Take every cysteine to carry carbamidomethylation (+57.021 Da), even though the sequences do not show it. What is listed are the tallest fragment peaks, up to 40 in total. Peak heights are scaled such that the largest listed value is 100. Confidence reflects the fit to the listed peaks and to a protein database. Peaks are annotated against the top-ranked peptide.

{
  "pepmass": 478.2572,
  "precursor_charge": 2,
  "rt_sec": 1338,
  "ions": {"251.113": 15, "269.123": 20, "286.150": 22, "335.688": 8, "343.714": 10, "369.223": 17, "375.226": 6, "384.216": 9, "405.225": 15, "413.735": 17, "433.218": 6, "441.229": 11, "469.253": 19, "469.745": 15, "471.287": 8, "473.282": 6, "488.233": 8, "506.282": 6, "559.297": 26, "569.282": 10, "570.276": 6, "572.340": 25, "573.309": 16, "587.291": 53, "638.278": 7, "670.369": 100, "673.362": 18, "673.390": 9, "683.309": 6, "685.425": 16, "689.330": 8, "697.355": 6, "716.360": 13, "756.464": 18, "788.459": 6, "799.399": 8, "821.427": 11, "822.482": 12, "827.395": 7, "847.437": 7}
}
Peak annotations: 269.12 (b2-NH3) | 286.15 (b2) | 335.69 (y6++) | 369.22 (y3) | 405.23 (y7-NH3++) | 413.74 (y7++) | 469.25 (p-H2O++) | 469.75 (p-NH3++) | 559.30 (a5) | 569.28 (b5-H2O) | 573.31 (y5) | 587.29 (b5) | 670.37 (y6)
Suggested sequence: ERPGFPPR
ID confidence: almost certain
Chemical formula: C43H66N14O11
Calculated mass: 954.5035 Da
Matched intensity: 56%
Backbone bonds with an ion: 4 of 7
Source protein: Ras GTPase-activating protein-binding protein 2 (G3BP2, Q9UN86)
Protein's organism: Homo sapiens
Order not shown by the fragments: G4-F5, P6-R8

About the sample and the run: The sample material stems from Homo sapiens. Conditions of this sample: strain: FreeStyle 293-F; material: cells; treatment: biotinylated GCGR agonist; dose: 1 µM; time: 10 min. Peptides were produced with trypsin as the protease.